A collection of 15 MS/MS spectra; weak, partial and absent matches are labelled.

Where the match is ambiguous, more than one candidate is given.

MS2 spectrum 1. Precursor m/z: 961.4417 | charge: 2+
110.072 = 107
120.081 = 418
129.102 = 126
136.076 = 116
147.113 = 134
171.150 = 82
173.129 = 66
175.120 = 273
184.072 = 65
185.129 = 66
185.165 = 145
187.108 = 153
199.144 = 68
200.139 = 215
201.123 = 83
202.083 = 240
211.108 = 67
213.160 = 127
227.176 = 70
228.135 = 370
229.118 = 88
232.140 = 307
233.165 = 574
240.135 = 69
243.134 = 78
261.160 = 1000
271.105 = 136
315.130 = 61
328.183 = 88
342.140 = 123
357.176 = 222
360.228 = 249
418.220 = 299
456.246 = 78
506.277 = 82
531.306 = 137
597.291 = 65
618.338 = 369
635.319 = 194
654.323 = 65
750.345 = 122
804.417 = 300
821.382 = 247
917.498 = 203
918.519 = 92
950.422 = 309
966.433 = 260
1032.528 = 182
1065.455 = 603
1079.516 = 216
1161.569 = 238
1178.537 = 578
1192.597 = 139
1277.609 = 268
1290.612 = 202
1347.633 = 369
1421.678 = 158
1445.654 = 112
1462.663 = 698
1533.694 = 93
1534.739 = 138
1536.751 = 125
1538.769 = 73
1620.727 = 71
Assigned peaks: y1 (175.120) | b2 (187.108) | y2 (232.140) | y3 (418.220) | y4 (531.306) | y5 (618.338) | y6 (804.417) | y7 (917.498) | y8 (1032.528) | y9 (1161.569) | y10 (1290.612) | y11 (1347.633) | y12 (1462.663) | y13 (1533.694) | y14 (1620.727)
Match: VSNSAN[Deamidated]GEEDLWSLWGR picked at isotope +1 [high]
Modifications: deamidation on N6; Order taken from the database: V1-S2

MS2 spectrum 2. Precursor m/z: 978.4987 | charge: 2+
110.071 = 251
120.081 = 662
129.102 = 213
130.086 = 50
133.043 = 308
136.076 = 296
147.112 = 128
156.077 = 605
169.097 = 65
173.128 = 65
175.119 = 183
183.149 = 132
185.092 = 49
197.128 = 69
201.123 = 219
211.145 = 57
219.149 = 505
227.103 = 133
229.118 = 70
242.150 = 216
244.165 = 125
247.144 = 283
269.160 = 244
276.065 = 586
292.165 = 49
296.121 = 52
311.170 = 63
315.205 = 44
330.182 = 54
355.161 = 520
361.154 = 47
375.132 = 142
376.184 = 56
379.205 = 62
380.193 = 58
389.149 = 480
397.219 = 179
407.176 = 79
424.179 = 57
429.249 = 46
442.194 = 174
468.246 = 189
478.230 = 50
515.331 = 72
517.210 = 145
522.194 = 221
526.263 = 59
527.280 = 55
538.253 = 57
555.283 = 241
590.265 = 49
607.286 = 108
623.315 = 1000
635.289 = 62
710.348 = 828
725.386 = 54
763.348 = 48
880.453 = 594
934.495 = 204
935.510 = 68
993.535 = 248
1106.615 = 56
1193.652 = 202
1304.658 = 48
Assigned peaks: imm H (110.071) | imm F (120.081) | imm C(cam) (133.043) | y1 (156.077) | SL-CO internal (173.128) | SP internal (185.092) | SL internal (201.123) | a2 (219.149) | PE internal (227.103) | DL internal (229.118) | LQ internal (242.150) | b2 (247.144) | y2 (269.160) | C[Carbamidomethyl]D internal (276.065) | PEQ internal (355.161) | VC[Carbamidomethyl]D internal (375.132) | y3-NH3 (380.193) | C[Carbamidomethyl]DL internal (389.149) | y3 (397.219) | b3 (407.176) | SPEQ internal (442.194) | PEQL internal (468.246) | C[Carbamidomethyl]DLQ internal (517.210) | y4 (526.263) | a5 (607.286) | y5 (623.315) | b5 (635.289) | y6 (710.348) | b6 (763.348) | y8 (880.453) | y9 (993.535) | y10 (1106.615) | y11 (1193.652)
Match: FVC[Carbamidomethyl]DLQSLLGISPEQLH [very high]
Modifications: carbamidomethylation on C3; Order taken from the database: F1-V2, D4-L5, G10-I11

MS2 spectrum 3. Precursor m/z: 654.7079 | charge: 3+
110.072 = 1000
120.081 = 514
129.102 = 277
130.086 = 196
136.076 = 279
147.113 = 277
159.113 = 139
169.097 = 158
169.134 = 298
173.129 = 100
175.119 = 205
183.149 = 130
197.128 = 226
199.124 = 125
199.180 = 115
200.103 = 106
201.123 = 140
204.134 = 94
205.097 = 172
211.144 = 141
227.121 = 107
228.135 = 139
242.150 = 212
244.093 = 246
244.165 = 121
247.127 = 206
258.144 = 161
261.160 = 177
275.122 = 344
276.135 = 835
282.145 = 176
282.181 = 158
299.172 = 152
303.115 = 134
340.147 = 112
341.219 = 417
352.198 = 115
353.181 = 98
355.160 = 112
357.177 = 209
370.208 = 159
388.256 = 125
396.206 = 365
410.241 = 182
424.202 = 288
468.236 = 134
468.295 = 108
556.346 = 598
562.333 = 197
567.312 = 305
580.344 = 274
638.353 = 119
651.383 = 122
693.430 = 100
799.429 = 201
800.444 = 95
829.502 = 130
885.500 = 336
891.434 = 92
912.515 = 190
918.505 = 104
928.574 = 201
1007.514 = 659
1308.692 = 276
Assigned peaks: y1-H2O (129.102) | y1-NH3 (130.086) | y1 (147.113) | b2 (200.103) | AVA internal (242.150) | y2-NH3 (258.144) | b3-NH3 (282.145) | APL internal (282.181) | b3 (299.172) | IIN internal (341.219) | b4-H2O (352.198) | b4-NH3 (353.181) | LQD internal (357.177) | b4 (370.208) | y3 (388.256) | PALQ internal (410.241) | y5 (556.346) | b6-H2O (562.333) | PLLQD internal (567.312) | b6 (580.344) | b7 (693.430) | y7 (799.429) | y8 (912.515) | b9-H2O (918.505)
Match: QAVAPLLQDIINEPALQK picked at isotope +1 [very high]
Modifications: none; Order taken from the database: Q1-A2, P5-L6, Q8-I10, N12-E13, P14-A15, L16-Q17

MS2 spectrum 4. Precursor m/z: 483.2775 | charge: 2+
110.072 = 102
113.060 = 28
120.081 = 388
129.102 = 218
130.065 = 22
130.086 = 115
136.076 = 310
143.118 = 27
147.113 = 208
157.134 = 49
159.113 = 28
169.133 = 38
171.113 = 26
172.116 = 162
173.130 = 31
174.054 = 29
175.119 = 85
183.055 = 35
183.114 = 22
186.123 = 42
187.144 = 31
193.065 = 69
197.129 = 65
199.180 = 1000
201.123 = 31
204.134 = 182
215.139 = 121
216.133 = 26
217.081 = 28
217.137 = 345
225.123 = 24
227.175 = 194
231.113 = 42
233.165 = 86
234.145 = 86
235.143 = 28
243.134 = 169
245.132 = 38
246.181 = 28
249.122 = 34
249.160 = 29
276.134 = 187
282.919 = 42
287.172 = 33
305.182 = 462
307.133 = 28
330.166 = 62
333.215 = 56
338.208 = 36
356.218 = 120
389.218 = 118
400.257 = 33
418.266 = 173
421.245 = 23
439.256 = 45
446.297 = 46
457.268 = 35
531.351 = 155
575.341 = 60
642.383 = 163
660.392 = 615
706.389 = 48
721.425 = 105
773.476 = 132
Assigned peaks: imm F (120.081) | y1-H2O (129.102) | y1-NH3 (130.086) | y1 (147.113) | y4-NH3++ (215.139) | y2-H2O (216.133) | a2 (217.137) | y2 (234.145) | b2 (245.132) | y3 (333.215) | IFQ internal (389.218) | y4 (446.297) | y6 (721.425)
Match: MIFQIVSK [moderate]

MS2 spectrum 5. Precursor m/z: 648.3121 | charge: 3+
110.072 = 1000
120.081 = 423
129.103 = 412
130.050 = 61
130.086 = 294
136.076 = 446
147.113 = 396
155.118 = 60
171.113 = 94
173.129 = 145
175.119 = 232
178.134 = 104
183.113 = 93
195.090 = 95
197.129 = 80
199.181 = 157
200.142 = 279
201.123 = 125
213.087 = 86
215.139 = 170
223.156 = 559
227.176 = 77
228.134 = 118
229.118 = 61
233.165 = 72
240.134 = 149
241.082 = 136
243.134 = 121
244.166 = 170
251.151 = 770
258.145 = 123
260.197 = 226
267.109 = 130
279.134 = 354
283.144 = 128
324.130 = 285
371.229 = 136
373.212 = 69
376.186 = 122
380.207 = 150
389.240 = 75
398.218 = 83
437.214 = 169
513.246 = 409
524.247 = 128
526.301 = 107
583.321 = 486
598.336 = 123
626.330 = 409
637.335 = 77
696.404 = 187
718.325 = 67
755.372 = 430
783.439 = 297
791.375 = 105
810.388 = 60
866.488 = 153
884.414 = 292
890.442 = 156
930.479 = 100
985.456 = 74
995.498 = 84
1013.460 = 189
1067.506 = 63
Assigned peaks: imm H (110.072) | imm F (120.081) | y1-H2O (129.103) | y1-NH3 (130.086) | y1 (147.113) | IG internal (171.113) | SI-CO internal (173.129) | SI-H2O internal (183.113) | SI internal (201.123) | LE-CO internal (215.139) | a2 (223.156) | DL internal (229.118) | SIG-H2O internal (240.134) | LE internal (243.134) | b2 (251.151) | SIG internal (258.145) | y2 (260.197) | HE internal (267.109) | GHE internal (324.130) | y3-H2O (371.229) | LFD internal (376.186) | b3-H2O (380.207) | y3 (389.240) | b3 (398.218) | IGHE internal (437.214) | b4 (513.246) | y4 (526.301) | y5 (583.321) | a5 (598.336) | b5 (626.330) | y6 (696.404) | b6 (755.372) | y7 (783.439) | b7 (884.414) | y8 (930.479) | b8 (1013.460)
Match: HLFDLEEEM[Oxidation]SIGHEIK [very high]
Modifications: oxidation on M9; Order taken from the database: H1-L2

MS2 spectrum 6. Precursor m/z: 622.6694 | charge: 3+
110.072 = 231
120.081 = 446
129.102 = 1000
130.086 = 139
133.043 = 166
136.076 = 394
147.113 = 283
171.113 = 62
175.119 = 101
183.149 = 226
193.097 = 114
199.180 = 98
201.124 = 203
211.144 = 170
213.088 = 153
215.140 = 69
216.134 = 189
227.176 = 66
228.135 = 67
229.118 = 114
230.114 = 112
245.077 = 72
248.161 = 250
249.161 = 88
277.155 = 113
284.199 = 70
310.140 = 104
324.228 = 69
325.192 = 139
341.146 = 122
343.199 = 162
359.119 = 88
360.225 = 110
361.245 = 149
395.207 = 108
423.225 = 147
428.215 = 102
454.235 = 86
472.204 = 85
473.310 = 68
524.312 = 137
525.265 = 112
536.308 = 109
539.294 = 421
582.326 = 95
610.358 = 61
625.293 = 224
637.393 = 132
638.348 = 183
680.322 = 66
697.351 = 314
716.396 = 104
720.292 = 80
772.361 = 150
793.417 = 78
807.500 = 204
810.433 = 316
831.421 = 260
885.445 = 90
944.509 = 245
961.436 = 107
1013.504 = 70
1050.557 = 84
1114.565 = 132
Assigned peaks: y1-H2O (129.102) | y1-NH3 (130.086) | imm C(cam) (133.043) | imm Y (136.076) | y1 (147.113) | b2 (216.134) | y2 (248.161) | GLL internal (284.199) | PDP internal (310.140) | PIL internal (324.228) | y3 (361.245) | PDPI internal (423.225) | b4 (428.215) | y4 (524.312) | b5 (525.265) | PDPIL internal (536.308) | a6 (610.358) | y5 (637.393) | b6 (638.348) | y7 (807.500) | y9 (1114.565)
Match: SKPDPILC[Carbamidomethyl]M[Oxidation]GLLYLTK picked at isotope +1 [very high]
Modifications: carbamidomethylation on C8 and oxidation on M9; Order taken from the database: S1-K2, P3-D4, C8-M9, G10-L11

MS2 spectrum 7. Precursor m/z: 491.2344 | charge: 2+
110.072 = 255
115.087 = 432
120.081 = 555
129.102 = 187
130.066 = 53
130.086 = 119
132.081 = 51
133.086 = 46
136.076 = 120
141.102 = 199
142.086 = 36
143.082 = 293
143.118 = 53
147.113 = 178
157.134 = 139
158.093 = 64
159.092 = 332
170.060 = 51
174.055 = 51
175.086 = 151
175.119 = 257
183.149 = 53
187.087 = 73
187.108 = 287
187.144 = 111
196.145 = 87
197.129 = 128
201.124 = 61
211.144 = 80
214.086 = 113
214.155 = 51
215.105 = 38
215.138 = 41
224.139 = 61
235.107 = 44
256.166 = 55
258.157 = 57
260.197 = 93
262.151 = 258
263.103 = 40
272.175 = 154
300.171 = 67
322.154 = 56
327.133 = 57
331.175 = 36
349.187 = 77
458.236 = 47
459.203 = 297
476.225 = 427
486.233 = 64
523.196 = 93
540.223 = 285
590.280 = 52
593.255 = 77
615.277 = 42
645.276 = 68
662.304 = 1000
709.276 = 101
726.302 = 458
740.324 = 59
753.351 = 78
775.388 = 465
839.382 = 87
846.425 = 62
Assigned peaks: a2 (115.087) | b2 (143.082) | y1-NH3 (158.093) | imm W (159.092) | y1 (175.119) | b3 (256.166) | y2-CH4SO (258.157) | y2 (322.154) | y3-CH4SO (476.225) | y3-NH3 (523.196) | y3 (540.223) | y4-CH4SO (662.304) | y4-NH3 (709.276) | y4 (726.302) | y5-CH4SO (775.388) | y5 (839.382) | y6-CH4SO (846.425)
Match: AALWW[Dioxidation]M[Oxidation]R [high]
Modifications: dioxidation on W5 and oxidation on M6; Order taken from the database: none

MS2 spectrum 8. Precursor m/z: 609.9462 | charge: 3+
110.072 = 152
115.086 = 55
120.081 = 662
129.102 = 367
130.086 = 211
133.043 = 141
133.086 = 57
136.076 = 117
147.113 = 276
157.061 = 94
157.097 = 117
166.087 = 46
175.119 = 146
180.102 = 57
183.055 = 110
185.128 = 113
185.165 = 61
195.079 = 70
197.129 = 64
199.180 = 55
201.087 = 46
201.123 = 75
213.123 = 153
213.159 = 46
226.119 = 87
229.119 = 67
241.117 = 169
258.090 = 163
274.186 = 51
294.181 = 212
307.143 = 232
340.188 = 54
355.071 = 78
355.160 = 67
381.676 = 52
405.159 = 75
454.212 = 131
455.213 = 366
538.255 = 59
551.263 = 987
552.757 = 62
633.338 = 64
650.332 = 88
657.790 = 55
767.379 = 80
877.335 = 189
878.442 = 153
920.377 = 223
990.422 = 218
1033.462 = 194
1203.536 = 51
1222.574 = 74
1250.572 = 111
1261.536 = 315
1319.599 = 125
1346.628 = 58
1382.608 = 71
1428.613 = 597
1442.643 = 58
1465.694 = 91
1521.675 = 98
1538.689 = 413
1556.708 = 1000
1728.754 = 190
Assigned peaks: imm F (120.081) | a2 (129.102) | y1-NH3 (130.086) | imm C(cam) (133.043) | y1 (147.113) | b2 (157.097) | AI internal (185.128) | AE internal (201.087) | PQ internal (226.119) | y2 (307.143) | y3 (454.212) | y11-NH3++ (657.790) | y6 (767.379) | b8 (877.335) | b12 (1261.536) | b14 (1521.675) | y13-H2O (1538.689) | y13 (1556.708) | y15 (1728.754)
Match: VGDPQEVNAIAELFC[Carbamidomethyl]K + a calcium ion in place of two protons (+37.947 Da) (site open) [high]

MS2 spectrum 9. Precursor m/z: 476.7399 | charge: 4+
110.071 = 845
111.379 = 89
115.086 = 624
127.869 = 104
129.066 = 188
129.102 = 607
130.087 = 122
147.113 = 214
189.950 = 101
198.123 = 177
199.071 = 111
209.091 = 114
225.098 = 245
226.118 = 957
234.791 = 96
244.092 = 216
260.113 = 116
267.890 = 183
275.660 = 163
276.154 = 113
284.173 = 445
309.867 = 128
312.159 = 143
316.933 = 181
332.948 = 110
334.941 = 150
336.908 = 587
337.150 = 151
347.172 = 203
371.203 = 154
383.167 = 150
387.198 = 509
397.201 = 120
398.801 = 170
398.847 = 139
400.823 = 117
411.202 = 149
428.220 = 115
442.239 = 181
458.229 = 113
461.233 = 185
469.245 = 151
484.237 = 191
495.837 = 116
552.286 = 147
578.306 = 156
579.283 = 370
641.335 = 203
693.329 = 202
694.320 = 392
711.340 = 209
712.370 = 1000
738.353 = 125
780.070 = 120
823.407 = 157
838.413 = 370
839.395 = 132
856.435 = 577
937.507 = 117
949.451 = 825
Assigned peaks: imm H (110.071) | y1-H2O (129.102) | y1-NH3 (130.087) | y1 (147.113) | QP-CO internal (198.123) | SH internal (225.098) | QP internal (226.118) | b2 (244.092) | y2 (284.173) | b6-H2O++ (347.172) | y3 (371.203) | b3-NH3 (383.167) | b7-H2O++ (411.202) | y4 (442.239) | y9++ (469.245) | b8++ (484.237) | y5-H2O (552.286) | b5-H2O (578.306) | b5-NH3 (579.283) | y6 (641.335) | b6-H2O (693.329) | b6-NH3 (694.320) | b6 (711.340) | y7 (712.370) | y8-NH3 (823.407) | b7 (839.395) | b8-H2O (949.451)
Match: QN[Deamidated]RPVDQQPQAAQASHK [very high]
Modifications: deamidation on N2; Order taken from the database: Q1-N2, R3-D6, P9-Q10, A12-Q13

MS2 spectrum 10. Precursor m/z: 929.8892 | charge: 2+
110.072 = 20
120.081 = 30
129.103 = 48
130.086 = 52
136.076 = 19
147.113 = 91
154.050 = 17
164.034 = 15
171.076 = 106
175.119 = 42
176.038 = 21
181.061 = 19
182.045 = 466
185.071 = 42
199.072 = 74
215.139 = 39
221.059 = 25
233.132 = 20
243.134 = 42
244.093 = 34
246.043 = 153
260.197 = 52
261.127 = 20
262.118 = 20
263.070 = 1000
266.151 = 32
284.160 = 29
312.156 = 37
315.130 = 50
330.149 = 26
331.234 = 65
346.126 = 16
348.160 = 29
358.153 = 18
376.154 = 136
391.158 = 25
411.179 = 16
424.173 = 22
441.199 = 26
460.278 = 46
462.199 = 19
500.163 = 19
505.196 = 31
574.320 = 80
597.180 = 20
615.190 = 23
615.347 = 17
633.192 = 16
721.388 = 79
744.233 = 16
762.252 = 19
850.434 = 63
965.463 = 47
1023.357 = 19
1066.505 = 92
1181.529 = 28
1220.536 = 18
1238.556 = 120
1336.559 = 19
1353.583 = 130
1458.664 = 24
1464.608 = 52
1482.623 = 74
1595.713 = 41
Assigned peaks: imm F (120.081) | y1-H2O (129.103) | y1-NH3 (130.086) | y1 (147.113) | b2-CH4SO (199.072) | IE-CO internal (215.139) | M[Oxidation]I-CO internal (233.132) | IE internal (243.134) | NE internal (244.093) | y2 (260.197) | M[Oxidation]I internal (261.127) | FN internal (262.118) | b2 (263.070) | b3-CH4SO (312.156) | NEA internal (315.130) | y3 (331.234) | TDE internal (346.126) | a3 (348.160) | b3 (376.154) | b4-CH4SO (441.199) | y4 (460.278) | FNEA internal (462.199) | b4 (505.196) | y5 (574.320) | y6 (721.388) | y7 (850.434) | y8 (965.463) | y9 (1066.505) | y10 (1181.529) | y11-H2O (1220.536) | y11 (1238.556) | y12-NH3 (1336.559) | y12 (1353.583) | y13-H2O (1464.608) | y13 (1482.623) | y14 (1595.713)
Match: DM[Oxidation]IEDGDTDEFNEAIK picked at isotope +1 [very high]
Modifications: oxidation on M2; Order taken from the database: D1-M2

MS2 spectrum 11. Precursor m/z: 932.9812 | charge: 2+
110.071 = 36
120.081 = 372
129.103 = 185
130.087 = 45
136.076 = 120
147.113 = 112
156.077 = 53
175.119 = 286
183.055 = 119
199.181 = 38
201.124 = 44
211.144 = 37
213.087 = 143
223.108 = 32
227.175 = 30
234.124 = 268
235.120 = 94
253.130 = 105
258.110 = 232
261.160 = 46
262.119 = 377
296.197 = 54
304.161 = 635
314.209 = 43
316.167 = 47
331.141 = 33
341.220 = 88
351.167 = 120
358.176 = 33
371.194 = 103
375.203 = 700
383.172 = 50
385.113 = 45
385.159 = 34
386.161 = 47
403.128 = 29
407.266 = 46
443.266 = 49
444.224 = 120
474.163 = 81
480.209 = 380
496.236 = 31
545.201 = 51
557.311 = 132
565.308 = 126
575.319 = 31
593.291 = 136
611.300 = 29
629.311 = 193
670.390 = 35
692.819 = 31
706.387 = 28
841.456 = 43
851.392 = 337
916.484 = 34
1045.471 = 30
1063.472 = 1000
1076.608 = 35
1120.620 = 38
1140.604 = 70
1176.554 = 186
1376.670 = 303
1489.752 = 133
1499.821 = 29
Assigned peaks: imm F (120.081) | y1 (175.119) | LL-CO internal (199.181) | LS internal (201.124) | LP internal (211.144) | PD internal (213.087) | LL internal (227.175) | a2 (234.124) | FL internal (261.160) | b2 (262.119) | LLS-H2O internal (296.197) | y2 (304.161) | LLS internal (314.209) | b3-NH3 (358.176) | b3 (375.203) | b5-H2O (557.311) | b5 (575.319) | b6-H2O (670.390) | y7 (851.392) | y9-H2O (1045.471) | y9 (1063.472) | y10 (1176.554) | y12 (1376.670) | y13 (1489.752)
Match: NFLLSLLPDMTSLDER picked at isotope +1 [very high]
Modifications: none; Order taken from the database: N1-F2, P8-D9, M10-D14

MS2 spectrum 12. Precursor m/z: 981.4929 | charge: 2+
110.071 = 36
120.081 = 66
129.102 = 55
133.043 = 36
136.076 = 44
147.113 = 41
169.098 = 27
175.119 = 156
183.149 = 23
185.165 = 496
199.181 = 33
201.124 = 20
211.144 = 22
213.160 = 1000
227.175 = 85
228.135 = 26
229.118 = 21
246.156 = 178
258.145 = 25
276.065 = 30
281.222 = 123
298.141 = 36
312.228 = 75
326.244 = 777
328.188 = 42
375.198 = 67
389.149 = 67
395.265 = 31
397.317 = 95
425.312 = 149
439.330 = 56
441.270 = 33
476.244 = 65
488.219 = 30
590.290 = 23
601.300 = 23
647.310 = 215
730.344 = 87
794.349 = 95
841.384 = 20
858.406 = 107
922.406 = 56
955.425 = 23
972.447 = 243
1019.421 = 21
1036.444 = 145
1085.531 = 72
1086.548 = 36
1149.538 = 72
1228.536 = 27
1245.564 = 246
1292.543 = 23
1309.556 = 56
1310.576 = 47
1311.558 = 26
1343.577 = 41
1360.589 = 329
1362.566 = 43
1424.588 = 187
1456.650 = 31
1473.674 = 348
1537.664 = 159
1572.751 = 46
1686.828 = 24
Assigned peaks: imm C(cam) (133.043) | y1 (175.119) | a2 (185.165) | LL-CO internal (199.181) | LD-CO internal (201.124) | b2 (213.160) | LL internal (227.175) | LN internal (228.135) | LD internal (229.118) | y2 (246.156) | DC[Carbamidomethyl] internal (276.065) | b3 (326.244) | VLD internal (328.188) | y3 (375.198) | LDC[Carbamidomethyl] internal (389.149) | a4 (397.317) | b4 (425.312) | LLVL internal (439.330) | LVLD internal (441.270) | y4 (476.244) | VLDC[Carbamidomethyl] internal (488.219) | y5 (590.290) | y6 (647.310) | y7-CH4SO (730.344) | y7 (794.349) | y8-CH4SO (858.406) | y8 (922.406) | y9-CH4SO (972.447) | y9-NH3 (1019.421) | y9 (1036.444) | y10-CH4SO (1085.531) | y10 (1149.538) | y11-CH4SO (1245.564) | y11-NH3 (1292.543) | y11 (1309.556) | y12-CH4SO (1360.589) | y12 (1424.588) | y13-CH4SO (1473.674) | y13 (1537.664) | y14-CH4SO (1572.751)
Match: VLLVLDC[Carbamidomethyl]LNQM[Oxidation]GNTEAR [very high]
Modifications: carbamidomethylation on C7 and oxidation on M11; Order taken from the database: V1-L2

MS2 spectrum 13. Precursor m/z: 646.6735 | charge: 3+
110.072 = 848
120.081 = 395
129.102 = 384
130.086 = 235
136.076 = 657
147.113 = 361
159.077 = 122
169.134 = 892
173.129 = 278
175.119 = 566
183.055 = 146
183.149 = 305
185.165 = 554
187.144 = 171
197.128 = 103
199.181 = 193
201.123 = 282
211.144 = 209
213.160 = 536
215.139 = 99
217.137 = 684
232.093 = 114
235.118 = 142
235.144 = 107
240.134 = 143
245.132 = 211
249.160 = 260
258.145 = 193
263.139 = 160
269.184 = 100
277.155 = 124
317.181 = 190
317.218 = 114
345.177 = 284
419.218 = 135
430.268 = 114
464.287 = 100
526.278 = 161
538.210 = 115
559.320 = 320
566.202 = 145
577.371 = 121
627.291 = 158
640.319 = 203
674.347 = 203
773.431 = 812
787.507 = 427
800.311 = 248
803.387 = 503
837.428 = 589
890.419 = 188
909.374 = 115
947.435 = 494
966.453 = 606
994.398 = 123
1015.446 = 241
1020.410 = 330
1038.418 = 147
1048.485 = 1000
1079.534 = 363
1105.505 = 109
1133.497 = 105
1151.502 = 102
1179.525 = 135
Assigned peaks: imm H (110.072) | imm F (120.081) | y1-H2O (129.102) | y1-NH3 (130.086) | y1 (147.113) | y3 (317.218) | y4 (464.287) | a5 (538.210) | b5 (566.202) | y5 (577.371) | y7 (787.507) | b7 (800.311) | b9-H2O (1020.410) | b9 (1038.418) | b10-H2O (1133.497) | b10 (1151.502)
Match: C[Pyro-carbamidomethyl]AVDHPHHTLPILFGIK [moderate]

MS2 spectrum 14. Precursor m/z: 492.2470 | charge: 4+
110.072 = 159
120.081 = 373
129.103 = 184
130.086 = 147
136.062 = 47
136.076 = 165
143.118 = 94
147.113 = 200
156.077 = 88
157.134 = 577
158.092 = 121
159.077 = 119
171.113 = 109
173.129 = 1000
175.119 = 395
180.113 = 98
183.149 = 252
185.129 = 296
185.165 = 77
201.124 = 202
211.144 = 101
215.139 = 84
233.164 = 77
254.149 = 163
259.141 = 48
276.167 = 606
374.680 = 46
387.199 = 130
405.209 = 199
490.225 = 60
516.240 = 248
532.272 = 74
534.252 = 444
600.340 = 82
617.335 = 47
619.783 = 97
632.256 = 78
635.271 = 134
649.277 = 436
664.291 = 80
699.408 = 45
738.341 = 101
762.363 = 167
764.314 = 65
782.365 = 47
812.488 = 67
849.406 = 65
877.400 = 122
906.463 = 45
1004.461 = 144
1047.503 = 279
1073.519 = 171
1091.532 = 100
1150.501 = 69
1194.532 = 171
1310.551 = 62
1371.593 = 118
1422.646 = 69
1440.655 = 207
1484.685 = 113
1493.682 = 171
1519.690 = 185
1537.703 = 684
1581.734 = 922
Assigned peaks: a2 (157.134) | y1-NH3 (158.092) | AS internal (159.077) | SL-CO internal (173.129) | y1 (175.119) | LP-CO internal (183.149) | b2 (185.129) | SL internal (201.124) | LP internal (211.144) | LT internal (215.139) | b3-H2O (254.149) | y2-NH3 (259.141) | y2 (276.167) | y3-H2O (387.199) | y3 (405.209) | y4-H2O (516.240) | y4 (534.252) | y5-NH3 (632.256) | y5 (649.277) | y6 (762.363) | y13-H2O++ (782.365) | a8 (849.406) | b8 (877.400) | b10-H2O (1073.519) | b10 (1091.532) | y11 (1371.593) | y12 (1484.685) | y13 (1581.734)
Match: LASLPLDELTLIDEETR with a calcium ion in place of two protons (+37.947 Da) (unlocalised) [high]

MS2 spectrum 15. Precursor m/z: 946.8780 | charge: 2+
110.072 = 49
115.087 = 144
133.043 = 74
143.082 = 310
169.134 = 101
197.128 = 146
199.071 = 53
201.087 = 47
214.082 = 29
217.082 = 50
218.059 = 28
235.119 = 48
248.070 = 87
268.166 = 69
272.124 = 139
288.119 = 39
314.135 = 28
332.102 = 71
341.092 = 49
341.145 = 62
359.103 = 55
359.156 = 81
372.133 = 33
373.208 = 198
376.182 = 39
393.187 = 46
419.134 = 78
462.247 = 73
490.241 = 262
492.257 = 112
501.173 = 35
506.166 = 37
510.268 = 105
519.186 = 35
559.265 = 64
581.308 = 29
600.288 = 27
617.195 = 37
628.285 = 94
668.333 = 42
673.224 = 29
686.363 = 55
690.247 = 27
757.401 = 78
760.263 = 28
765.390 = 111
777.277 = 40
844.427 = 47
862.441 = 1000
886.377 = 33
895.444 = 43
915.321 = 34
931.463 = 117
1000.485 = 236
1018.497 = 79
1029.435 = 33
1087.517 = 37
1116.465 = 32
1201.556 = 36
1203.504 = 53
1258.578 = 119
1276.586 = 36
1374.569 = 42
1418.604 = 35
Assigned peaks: imm H (110.072) | a2 (115.087) | imm C(cam) (133.043) | b2 (143.082) | PV-CO internal (169.134) | PV internal (197.128) | ES-H2O internal (199.071) | AE internal (201.087) | ES internal (217.082) | C[Carbamidomethyl]G internal (218.059) | HP internal (235.119) | SC[Carbamidomethyl] internal (248.070) | PVA internal (268.166) | b3 (272.124) | AES internal (288.119) | C[Carbamidomethyl]GN internal (332.102) | b4-H2O (341.145) | b4 (359.156) | y4 (373.208) | PSAH internal (393.187) | SC[Carbamidomethyl]GN internal (419.134) | PPSAH internal (490.241) | y5-H2O (492.257) | b5-H2O (501.173) | y5 (510.268) | b5 (519.186) | y6 (581.308) | y7 (668.333) | b7-NH3 (673.224) | b7 (690.247) | b8-NH3 (760.263) | y8 (765.390) | b8 (777.277) | y9-H2O (844.427) | y9 (862.441) | y10-H3PO4 (931.463) | y11-H3PO4 (1018.497) | y10 (1029.435) | y11 (1116.465) | y12 (1203.504) | y14-H3PO4 (1276.586) | y14 (1374.569)
Match: AAESC[Carbamidomethyl]GNSSS[Phospho]PPSAHPVAS [very high]
Modifications: carbamidomethylation on C5 and phosphorylation on S10; Order taken from the database: G6-N7, P16-S19

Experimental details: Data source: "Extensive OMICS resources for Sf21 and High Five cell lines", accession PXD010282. Organisms in this study: Spodoptera frugiperda and Trichoplusia ni. The protease used was trypsin. Processing: isotope clusters collapsed and converted to charge 1; other peaks left as measured.